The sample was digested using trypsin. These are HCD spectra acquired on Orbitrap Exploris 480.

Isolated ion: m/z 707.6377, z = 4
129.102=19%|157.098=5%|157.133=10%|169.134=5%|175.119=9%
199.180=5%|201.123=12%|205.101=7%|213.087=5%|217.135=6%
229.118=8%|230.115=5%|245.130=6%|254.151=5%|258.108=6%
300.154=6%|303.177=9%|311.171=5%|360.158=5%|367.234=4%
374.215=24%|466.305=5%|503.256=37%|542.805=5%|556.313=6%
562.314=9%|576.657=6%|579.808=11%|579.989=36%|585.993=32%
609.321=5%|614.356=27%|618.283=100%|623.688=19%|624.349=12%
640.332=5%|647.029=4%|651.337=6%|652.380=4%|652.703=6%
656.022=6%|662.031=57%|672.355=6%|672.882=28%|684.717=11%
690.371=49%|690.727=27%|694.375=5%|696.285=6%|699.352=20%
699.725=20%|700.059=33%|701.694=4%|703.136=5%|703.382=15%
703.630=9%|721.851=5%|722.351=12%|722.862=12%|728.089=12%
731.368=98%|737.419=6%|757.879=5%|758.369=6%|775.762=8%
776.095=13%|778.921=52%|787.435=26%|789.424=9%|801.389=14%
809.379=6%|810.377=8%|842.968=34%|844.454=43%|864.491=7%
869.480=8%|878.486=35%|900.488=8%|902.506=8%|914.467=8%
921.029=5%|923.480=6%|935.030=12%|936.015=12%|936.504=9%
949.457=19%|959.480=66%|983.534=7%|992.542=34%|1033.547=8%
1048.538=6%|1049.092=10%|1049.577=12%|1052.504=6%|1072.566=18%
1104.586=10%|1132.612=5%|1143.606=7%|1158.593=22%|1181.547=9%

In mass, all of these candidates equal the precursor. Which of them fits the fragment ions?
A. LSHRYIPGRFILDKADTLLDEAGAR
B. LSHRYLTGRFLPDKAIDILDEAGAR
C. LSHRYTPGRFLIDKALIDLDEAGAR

Option: B; peptide: LSHRYLTGRFLPDKAIDILDEAGAR. Matched b and y ions stand at 14 for A, 26 for B and 22 for C.

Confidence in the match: confident, 99%
Ion assignments:
mz,ion
175.119,y1+
303.177,y3+
374.215,y4+
503.256,y5+
618.283,y6+
731.368,y7+
844.454,y8+
959.480,y9+
1072.566,y10+
1143.606,y11+
201.123,b2+
542.805,b9++
672.882,b11++
778.921,b13++
842.968,b14++
562.314,b14+++
878.486,b15++
585.993,b15+++
935.030,b16++
623.688,b16+++
992.542,b17++
662.031,b17+++
1049.092,b18++
699.725,b18+++
737.419,b19+++
775.762,b20+++
869.480,b15-H2O++
983.534,b17-H2O++
703.136,prec-H2O++++
703.382,prec-NH3++++
213.087,internal-PD
229.118,internal-ID
258.108,internal-EAG
300.154,internal-AID
640.332,internal-PDKAID
700.059,b18+++ isotope
703.630,prec-NH3++++ isotope
776.095,b20+++ isotope